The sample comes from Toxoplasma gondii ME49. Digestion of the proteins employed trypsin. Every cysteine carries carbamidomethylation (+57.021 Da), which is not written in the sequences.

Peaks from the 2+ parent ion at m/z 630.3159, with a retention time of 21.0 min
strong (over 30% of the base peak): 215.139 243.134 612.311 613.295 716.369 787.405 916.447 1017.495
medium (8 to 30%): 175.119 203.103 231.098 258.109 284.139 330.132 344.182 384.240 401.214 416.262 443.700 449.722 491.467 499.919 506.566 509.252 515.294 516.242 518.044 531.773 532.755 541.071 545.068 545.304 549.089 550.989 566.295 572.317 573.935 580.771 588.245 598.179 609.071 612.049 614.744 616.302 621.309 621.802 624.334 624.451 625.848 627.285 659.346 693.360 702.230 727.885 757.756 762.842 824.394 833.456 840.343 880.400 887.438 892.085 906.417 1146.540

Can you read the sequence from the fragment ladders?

The 2+ precursor ion, m/z 630.3159, has neutral mass 1258.617 Da.

y ions, from the C-terminus, starting at water plus a proton (19.018):
y1 175.119: +156.101 = R
y 416.262: +241.143 = a mass that would fit L/I + Q
y 545.304: +129.042 = E
y 659.346: +114.042 = N
y 716.369: +57.023 = G
y 787.405: +71.036 = A
y 916.447: +129.042 = E
y 1017.495: +101.048 = T
y 1146.540: +129.045 = E
MH+ exceeds the last y ion by 113.08, corresponding to L/I

Series: b; read from: N-terminus; start: a proton (1.007):
b2 243.134: +242.127 = a mass that would fit E + L/I, or K + N
b3 344.182: +101.048 = T

Result: LETEAGNE[241.143 Da]R, incomplete where a mass is shown. Read L as L or I.

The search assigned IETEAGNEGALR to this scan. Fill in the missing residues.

- GAL: calculated 241.143, observed 241.143
Whole peptide: calculated 1258.615 Da, measured 1258.617.

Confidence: confident
Assignments:
175.119 → y1
203.103 → internal-ET-28
215.139 → a2
231.098 → internal-ET
243.134 → b2
258.109 → internal-EAG
344.182 → b3
416.262 → y4
449.722 → y9-18^2+
509.252 → y10^2+
545.304 → y5
621.309 → precursor-18^2+
621.802 → precursor-17^2+
659.346 → y6
716.369 → y7
787.405 → y8
916.447 → y9
1017.495 → y10
1146.540 → y11